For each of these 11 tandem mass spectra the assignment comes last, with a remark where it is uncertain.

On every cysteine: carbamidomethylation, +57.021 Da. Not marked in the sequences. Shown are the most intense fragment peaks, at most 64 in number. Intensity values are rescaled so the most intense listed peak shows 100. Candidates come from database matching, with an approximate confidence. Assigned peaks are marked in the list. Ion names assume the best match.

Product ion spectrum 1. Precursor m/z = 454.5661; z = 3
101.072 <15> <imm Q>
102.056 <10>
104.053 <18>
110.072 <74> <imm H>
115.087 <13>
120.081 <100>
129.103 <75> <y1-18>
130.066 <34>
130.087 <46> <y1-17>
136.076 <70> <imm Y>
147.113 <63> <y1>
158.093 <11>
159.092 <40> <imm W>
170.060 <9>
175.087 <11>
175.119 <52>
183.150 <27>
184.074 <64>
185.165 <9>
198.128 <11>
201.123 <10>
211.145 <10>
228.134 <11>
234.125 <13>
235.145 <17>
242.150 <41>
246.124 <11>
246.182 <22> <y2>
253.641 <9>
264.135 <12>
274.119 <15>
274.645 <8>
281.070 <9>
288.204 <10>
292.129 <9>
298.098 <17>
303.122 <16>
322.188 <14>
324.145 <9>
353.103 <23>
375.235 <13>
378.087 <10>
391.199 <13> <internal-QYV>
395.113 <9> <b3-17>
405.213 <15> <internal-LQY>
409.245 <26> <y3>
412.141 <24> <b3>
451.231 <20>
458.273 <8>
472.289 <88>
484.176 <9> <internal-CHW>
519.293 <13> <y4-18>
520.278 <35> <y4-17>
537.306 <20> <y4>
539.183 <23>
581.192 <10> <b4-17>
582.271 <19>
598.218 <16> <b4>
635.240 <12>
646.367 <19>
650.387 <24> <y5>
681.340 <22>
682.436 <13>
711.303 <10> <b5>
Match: NCHWILQYVK selected as M+1
Confidence: 99%
Intensity explained: 42%
Bonds covered: 7 of 9
Taxon: Neurospora crassa

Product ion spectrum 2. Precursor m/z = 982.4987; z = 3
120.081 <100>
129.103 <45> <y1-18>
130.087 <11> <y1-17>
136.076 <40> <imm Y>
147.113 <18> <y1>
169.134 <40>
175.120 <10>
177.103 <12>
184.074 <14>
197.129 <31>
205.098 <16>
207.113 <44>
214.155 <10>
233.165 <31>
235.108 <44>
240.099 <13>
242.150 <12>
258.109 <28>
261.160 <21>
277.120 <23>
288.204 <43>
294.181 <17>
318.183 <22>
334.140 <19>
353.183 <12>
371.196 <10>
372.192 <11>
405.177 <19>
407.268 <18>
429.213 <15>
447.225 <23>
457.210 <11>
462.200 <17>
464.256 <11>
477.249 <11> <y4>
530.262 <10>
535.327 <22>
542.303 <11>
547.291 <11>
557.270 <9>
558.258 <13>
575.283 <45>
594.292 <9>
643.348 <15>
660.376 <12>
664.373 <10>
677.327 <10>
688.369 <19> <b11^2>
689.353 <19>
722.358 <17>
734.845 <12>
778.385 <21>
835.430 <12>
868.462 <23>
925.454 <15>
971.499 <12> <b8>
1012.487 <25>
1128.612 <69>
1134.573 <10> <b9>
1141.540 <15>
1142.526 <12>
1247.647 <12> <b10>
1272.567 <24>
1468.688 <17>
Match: QRIEEMLAYLKPEQLWIN(deam)PDCGLK
Confidence: 35%
Also possible: QRIEEMLAYLKPEQLWINPDCGLK selected as M+1 - 25%; QRIEEMLAYLKPEQ(deam)LWINPDCGLK - 10%

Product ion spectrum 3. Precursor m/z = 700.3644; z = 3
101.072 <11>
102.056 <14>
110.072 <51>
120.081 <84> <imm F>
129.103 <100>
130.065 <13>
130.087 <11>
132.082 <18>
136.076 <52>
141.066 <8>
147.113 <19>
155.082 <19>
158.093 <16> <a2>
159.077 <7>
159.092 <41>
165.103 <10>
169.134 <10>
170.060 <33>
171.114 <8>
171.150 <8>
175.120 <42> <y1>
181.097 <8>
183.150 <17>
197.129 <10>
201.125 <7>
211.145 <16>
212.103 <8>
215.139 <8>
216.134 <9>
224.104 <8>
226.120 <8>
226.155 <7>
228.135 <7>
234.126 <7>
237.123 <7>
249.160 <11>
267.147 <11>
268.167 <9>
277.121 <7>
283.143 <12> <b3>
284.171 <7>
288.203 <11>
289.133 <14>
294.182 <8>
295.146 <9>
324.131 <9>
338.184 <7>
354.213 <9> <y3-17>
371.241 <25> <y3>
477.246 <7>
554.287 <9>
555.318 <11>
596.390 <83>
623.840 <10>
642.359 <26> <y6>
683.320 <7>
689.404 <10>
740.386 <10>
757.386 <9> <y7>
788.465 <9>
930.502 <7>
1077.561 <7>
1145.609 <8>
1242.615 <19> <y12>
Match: NAPPLFSKPSGPFDSPSPVR selected as M+2
Confidence: 85%
Intensity explained: 22%
Bonds covered: 6 of 19
Taxon: Neurospora crassa

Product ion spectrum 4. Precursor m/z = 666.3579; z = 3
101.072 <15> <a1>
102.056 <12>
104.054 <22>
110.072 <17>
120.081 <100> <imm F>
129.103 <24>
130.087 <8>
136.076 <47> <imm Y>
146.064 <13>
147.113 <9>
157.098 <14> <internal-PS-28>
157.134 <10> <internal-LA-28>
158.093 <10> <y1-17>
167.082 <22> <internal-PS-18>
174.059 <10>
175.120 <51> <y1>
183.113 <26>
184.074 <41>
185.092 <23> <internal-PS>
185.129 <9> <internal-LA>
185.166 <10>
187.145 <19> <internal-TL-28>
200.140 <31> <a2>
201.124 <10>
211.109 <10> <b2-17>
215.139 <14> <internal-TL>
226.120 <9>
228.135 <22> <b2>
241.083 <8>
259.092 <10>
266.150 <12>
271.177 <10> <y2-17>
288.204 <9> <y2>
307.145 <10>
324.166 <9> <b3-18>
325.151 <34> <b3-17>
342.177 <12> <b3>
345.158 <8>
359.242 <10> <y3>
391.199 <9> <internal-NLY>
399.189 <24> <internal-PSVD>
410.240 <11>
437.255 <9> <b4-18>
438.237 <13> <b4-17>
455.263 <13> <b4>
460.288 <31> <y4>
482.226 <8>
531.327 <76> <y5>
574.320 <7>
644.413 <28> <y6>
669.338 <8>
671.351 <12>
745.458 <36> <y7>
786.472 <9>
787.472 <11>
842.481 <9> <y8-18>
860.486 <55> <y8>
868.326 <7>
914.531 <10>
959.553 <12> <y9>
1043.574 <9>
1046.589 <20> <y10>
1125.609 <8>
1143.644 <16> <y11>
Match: QVNLYSFPSVDTLATALR selected as M+2
Confidence: 99%
Intensity explained: 70%
Bonds covered: 14 of 17
Taxon: Neurospora crassa

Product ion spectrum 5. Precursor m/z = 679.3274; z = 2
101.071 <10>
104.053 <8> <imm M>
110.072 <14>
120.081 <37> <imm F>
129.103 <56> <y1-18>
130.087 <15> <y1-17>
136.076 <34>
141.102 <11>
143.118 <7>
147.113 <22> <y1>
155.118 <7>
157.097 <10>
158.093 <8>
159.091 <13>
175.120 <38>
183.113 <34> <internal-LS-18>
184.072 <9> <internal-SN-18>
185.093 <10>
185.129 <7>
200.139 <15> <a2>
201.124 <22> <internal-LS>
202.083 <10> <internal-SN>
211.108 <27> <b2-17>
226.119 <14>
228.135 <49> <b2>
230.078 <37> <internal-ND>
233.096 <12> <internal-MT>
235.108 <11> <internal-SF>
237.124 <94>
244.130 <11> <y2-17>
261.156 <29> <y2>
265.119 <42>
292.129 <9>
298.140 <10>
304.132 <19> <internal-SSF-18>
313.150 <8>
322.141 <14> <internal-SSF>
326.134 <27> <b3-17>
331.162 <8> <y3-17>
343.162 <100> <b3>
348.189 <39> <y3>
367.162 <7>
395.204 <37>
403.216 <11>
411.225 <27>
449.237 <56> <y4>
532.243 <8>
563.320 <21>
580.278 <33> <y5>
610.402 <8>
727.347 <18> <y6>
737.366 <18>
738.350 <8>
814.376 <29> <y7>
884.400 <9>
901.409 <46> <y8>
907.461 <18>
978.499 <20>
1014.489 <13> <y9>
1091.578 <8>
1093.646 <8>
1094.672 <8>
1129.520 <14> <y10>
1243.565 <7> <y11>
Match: INDLSSFMTSNK selected as M+1
Confidence: 99%
Intensity explained: 60%
Bonds covered: 11 of 11
Taxon: Neurospora crassa

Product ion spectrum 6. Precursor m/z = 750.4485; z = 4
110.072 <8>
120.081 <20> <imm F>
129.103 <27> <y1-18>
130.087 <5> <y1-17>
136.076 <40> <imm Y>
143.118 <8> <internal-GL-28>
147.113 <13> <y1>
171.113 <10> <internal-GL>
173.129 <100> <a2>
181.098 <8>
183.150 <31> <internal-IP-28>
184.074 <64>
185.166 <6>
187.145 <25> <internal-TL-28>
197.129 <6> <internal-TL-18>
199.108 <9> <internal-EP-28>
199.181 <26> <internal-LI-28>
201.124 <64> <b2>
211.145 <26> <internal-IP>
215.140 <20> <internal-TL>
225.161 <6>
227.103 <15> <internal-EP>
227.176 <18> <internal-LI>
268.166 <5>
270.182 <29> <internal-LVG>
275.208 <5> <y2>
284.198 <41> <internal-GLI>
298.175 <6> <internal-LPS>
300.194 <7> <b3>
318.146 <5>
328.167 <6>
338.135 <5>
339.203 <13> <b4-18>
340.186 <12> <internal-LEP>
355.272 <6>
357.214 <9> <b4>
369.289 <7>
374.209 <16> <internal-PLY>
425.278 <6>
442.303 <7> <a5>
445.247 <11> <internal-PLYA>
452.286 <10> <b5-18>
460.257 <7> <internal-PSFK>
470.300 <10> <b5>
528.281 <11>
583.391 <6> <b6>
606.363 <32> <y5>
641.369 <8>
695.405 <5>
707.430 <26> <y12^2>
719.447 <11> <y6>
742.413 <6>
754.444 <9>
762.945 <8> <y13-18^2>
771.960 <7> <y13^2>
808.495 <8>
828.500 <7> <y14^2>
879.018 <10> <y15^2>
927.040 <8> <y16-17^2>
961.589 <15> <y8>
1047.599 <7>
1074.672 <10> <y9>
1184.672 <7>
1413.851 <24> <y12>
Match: SLVGLIPLYATLTLEPELINKLPSFKK selected as M+1
Confidence: 99%
Intensity explained: 81%
Bonds covered: 15 of 26
Taxon: Neurospora crassa

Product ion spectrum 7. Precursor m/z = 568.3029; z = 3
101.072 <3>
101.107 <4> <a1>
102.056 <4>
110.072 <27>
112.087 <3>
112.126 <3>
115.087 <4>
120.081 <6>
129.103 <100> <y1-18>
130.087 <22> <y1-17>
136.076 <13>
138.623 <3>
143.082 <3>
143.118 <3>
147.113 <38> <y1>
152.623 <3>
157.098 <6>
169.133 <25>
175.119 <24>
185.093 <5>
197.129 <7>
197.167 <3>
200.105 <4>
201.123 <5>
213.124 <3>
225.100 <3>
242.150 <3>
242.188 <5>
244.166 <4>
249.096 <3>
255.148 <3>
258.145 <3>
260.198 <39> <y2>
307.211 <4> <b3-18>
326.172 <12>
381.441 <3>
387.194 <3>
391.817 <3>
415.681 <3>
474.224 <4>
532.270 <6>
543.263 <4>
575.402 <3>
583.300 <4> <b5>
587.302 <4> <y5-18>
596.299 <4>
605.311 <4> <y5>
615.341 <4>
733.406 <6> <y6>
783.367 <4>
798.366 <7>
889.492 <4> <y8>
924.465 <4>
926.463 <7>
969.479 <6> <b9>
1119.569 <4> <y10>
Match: KPVEETEGVKETDLK selected as M+1
Confidence: 90%
Intensity explained: 48%
Bonds covered: 6 of 14
Taxon: Neurospora crassa

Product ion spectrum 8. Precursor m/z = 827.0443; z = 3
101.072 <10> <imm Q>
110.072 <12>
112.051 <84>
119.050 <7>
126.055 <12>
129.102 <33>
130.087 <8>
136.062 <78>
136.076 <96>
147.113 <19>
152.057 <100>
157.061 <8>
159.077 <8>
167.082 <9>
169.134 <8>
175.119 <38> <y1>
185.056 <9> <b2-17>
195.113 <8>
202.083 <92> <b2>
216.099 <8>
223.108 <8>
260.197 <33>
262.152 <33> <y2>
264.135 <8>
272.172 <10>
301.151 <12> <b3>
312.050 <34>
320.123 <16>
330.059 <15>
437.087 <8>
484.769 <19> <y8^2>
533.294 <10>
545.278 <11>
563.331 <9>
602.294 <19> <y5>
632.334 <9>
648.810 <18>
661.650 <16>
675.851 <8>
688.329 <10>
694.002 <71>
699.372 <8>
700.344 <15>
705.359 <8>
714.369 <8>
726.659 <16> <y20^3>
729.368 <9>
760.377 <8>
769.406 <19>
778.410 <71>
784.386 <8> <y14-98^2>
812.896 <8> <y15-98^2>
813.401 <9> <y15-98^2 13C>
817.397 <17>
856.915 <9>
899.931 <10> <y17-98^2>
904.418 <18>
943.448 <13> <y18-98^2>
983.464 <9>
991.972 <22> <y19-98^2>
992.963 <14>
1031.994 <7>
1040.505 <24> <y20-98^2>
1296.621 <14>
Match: SNVPPSSSGSMSPQS(ph)PIRPNESR selected as M+1
Confidence: 60%
Also possible: SNVPPSSSGSMS(ph)PQSPIRPNESR selected as M+1 - 30%; SNVPPSSSGS(ph)MSPQSPIRPNESR selected as M+1 - 5%
Taxon: Neurospora crassa

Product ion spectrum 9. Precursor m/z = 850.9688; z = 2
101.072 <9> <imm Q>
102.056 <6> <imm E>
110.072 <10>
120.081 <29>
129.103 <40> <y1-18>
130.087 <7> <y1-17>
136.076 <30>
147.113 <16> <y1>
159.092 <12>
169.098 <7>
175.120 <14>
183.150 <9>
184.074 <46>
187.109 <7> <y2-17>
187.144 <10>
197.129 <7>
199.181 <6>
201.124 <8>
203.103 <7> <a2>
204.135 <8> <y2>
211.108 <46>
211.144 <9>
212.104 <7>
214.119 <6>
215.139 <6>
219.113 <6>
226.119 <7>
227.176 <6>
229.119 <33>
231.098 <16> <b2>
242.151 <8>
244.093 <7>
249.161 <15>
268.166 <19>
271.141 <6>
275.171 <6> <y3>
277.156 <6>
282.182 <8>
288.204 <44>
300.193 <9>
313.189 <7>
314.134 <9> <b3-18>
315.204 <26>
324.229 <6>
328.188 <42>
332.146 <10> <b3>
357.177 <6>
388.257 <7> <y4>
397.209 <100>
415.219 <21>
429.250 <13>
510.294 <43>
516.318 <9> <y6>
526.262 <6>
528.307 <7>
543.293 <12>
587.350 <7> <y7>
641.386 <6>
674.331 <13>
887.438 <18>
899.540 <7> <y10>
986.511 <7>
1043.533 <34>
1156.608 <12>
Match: TETIDQLAQLAGALAGK selected as M+1
Confidence: 90%
Intensity explained: 17%
Bonds covered: 9 of 16
Taxon: Neurospora crassa

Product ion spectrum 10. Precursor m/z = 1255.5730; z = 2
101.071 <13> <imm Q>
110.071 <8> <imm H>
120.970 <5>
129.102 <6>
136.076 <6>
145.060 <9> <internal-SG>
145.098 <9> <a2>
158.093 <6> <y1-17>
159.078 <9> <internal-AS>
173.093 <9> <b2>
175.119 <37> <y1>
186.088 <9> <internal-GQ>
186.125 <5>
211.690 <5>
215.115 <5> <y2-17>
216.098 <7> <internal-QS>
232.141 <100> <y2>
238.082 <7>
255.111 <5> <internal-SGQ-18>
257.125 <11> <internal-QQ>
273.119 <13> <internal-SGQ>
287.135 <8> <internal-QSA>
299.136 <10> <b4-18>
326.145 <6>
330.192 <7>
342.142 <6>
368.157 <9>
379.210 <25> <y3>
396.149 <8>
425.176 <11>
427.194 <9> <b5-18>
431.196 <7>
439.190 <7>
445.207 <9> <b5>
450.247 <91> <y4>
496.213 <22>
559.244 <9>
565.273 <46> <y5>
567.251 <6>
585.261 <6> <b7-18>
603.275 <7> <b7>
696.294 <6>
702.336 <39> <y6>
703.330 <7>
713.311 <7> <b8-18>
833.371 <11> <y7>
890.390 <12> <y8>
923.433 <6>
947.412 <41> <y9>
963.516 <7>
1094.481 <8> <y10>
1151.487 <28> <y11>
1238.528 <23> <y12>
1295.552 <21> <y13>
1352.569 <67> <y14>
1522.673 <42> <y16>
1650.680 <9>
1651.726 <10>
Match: TASGQSAQQQGLGGSGFGGMHDAFGR selected as M+1
Confidence: 85%
Also possible: TASGQSAQQQ(deam)GLGGSGFGGMHDAFGR - 10%
Intensity explained: 81%
Bonds covered: 18 of 25
Taxon: Neurospora crassa

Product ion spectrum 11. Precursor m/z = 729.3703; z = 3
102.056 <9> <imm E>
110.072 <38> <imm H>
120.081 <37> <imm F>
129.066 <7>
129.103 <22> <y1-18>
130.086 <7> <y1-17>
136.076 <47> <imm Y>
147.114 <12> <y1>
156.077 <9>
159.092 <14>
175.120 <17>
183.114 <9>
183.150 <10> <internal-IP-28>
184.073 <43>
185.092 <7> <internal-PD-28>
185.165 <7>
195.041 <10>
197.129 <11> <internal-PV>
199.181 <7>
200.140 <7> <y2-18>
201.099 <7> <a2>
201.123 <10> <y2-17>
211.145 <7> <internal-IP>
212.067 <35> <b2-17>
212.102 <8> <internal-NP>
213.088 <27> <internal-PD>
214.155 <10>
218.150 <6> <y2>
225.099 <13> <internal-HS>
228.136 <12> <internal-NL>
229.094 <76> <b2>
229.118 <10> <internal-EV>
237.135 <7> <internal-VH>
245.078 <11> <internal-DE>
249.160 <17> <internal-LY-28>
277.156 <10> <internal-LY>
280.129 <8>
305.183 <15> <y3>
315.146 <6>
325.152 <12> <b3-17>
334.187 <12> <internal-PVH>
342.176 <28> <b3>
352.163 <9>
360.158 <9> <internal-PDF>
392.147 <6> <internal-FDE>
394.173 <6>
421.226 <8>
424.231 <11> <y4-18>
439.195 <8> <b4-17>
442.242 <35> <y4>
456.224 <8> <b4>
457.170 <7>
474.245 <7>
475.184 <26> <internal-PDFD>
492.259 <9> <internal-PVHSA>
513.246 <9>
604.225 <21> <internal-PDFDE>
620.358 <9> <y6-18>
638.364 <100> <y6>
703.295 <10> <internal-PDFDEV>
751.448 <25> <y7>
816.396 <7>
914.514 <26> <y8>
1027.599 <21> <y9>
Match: NNLNPDFDEVLYIPVHSAK selected as M+1
Confidence: 99%
Intensity explained: 81%
Bonds covered: 11 of 18
Taxon: Neurospora crassa

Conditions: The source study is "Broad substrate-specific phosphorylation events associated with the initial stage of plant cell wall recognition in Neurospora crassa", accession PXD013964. Derived from Neurospora crassa. Enzyme used for proteolysis: trypsin. The mass spectrometer was Q Exactive.